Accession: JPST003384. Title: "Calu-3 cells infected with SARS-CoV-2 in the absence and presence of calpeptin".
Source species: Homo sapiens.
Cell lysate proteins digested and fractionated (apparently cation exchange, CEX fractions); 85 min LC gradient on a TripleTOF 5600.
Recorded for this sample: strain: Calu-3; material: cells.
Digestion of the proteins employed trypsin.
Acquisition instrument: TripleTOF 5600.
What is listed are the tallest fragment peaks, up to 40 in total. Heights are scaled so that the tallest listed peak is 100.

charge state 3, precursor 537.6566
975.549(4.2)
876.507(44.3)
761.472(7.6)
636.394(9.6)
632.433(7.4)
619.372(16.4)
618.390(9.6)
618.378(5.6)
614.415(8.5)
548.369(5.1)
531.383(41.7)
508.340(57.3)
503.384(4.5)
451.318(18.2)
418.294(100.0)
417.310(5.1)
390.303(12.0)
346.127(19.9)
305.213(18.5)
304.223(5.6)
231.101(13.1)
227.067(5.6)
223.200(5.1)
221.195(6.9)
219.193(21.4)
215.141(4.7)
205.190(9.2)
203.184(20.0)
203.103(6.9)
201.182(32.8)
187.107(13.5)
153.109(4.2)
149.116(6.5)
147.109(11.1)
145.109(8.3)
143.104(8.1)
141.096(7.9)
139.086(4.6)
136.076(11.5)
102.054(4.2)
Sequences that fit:
* (itraq8)-LITEDVQGK(itraq8) [very high]
PTMs: an iTRAQ 8-plex tag on the N-terminus and an iTRAQ 8-plex tag on K9
Calculated mass: 1609.9500 Da
Mass error: -1.3 ppm
Share of listed intensity explained: 64%
Protein match: Small ribosomal subunit protein eS1 (RPS3A, P61247)
Residues: 86-94
Peak identities:
| m/z | ion |
|---|---|
| 451.32 | y1 |
| 508.34 | y2 |
| 636.39 | y3 |
| 418.29 | b1 |
| 531.38 | b2 |
| 632.43 | b3 |
| 761.47 | b4 |
| 876.51 | b5 |
| 975.55 | b6 |
| 618.39 | y3-H2O |
| 619.37 | y3-NH3 |
| 614.42 | b3-H2O |
| 390.30 | a1 |
| 503.38 | a2 |
| 215.14 | int. IT |
| 346.13 | int. TED |
| 102.05 | Imm-E |
| 305.21 | cleaved tag |